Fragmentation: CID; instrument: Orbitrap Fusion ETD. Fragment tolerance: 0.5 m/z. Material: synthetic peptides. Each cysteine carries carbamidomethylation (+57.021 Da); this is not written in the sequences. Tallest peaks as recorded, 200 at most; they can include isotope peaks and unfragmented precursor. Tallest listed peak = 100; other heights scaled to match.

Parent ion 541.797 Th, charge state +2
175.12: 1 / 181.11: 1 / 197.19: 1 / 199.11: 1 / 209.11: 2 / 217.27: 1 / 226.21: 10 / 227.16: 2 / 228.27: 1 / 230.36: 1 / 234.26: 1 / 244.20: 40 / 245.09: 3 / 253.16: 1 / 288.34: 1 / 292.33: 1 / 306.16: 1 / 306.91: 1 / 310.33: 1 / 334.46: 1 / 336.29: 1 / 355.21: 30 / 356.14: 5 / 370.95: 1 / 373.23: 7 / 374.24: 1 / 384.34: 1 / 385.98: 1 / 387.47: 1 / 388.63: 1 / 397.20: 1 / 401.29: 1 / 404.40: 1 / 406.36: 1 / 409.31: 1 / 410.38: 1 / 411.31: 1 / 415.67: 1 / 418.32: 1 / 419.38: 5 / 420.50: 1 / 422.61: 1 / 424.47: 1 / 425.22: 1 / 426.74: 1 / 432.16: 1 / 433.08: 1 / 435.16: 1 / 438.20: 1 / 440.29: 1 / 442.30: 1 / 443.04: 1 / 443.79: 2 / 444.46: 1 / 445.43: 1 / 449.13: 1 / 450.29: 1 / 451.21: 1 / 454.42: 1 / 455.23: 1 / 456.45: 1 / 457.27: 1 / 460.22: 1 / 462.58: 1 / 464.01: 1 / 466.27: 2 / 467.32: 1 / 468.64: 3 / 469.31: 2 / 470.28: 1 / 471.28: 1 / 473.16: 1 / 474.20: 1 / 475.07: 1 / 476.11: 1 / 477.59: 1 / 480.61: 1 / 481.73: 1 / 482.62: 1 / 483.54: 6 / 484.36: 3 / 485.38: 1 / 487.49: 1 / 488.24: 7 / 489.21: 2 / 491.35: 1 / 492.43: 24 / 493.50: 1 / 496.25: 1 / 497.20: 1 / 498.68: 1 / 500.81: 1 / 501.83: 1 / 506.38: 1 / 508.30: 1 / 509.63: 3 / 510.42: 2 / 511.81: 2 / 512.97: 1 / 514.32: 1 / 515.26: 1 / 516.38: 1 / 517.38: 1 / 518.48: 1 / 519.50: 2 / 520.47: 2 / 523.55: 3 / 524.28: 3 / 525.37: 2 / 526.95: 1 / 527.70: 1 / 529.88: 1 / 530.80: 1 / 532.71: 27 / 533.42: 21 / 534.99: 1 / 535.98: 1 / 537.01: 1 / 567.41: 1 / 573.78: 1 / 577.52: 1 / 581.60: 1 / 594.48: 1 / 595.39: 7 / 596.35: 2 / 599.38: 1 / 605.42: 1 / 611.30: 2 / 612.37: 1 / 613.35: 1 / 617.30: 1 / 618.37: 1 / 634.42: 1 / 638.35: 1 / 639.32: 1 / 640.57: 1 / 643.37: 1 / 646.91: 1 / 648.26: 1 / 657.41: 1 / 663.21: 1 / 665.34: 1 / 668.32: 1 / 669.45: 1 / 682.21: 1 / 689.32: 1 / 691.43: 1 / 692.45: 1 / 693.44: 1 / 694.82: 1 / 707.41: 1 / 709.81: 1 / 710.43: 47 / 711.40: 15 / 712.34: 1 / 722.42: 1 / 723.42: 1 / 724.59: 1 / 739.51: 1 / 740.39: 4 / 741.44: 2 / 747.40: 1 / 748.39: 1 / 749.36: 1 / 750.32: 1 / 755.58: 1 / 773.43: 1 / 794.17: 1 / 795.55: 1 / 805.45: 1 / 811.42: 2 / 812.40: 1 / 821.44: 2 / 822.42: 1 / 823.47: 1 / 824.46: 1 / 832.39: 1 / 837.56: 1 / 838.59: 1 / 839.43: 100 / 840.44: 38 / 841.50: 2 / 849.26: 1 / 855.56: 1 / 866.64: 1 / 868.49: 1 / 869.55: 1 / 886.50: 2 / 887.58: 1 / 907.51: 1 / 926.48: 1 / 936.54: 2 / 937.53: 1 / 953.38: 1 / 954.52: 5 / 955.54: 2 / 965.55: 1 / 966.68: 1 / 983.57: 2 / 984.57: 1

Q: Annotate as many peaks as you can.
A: 244.20 [y2 +PK] | 373.23 [y3 +E] | 488.24 [y4 +D] | 886.50 [y7 +LRE] | 443.79 [y7^2] | 492.43 [y8^2 +P] | 595.39 [b5] | 710.43 [b6 +D] | 839.43 [b7 +E] | 226.21 [y2-18] | 355.21 [y3-18] | 532.71 [p-18^2] | 374.24 [y3 13C] | 489.21 [y4 13C] | 596.35 [b5 13C] | 711.40 [b6 13C] | 840.44 [b7 13C] | 887.58 [y7 13C]

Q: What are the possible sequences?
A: VPLREDEPK, probability 0.99